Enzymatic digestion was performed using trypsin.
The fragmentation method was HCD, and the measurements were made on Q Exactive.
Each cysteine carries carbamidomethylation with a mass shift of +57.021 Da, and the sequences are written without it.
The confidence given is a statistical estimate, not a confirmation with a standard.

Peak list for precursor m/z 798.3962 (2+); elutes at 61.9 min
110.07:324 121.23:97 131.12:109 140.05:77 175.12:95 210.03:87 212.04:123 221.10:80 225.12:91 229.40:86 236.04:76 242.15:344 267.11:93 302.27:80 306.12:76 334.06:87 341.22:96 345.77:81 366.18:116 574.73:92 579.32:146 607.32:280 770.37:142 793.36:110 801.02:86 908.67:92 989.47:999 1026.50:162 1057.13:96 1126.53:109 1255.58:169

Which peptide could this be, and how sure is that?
{"LQVEHPVTEEVCR": "very high, 99%"}

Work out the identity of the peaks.
110.07	imm(H)
175.12	y1
225.12	b2-NH3
242.15	b2
267.11	internal EH
341.22	b3
366.18	internal VEH
579.32	a5
607.32	b5
793.36	y6
989.47	y8
1126.53	y9
1255.58	y10